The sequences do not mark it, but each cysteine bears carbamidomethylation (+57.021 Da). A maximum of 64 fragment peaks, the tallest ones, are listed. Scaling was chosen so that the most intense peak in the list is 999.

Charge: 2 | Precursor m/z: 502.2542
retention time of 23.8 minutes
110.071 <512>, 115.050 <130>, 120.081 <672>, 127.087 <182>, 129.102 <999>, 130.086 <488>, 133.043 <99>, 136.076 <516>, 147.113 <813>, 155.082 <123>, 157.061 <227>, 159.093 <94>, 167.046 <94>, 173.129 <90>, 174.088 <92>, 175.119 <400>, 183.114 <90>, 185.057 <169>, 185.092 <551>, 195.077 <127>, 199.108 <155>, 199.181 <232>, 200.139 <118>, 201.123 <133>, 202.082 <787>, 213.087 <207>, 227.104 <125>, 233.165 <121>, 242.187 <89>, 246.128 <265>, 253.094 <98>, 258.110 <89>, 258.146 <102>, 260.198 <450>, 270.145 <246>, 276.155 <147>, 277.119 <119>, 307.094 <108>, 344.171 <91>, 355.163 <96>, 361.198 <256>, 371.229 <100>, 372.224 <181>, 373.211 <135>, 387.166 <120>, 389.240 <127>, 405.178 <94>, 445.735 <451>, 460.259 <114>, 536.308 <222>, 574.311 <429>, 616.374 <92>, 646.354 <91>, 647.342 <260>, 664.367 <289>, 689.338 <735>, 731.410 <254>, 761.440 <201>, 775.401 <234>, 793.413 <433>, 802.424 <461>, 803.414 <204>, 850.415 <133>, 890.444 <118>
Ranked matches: {"SNIDNVWR": "99%"}
Elemental formula: C43H66N14O14 | Monoisotopic mass: 1002.4883 Da | Precursor mass error: +5.5 ppm | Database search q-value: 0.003 | Order not shown by the fragments: S1-N2, N5-V6
What each peak is: {"159.093": "Imm-W", "174.088": "a(2)+", "175.119": "y(1)+", "185.057": "b(2)-NH3+", "202.082": "b(2)+", "344.171": "y(2)-NH3+", "361.198": "y(2)+", "574.311": "y(4)+", "689.338": "y(5)+", "802.424": "y(6)+"}

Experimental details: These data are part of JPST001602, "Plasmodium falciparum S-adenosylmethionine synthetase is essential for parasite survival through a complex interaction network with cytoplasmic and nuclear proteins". Conditions of this sample: organism: Plasmodium falciparum; strain: NF54; extract: streptavidin pull-down of biotinylated proteins; method: nanoLC-MS/MS Orbitrap Exploris 480 DDA positive mode. Protein digestion was performed with trypsin. Fragmentation was done with HCD.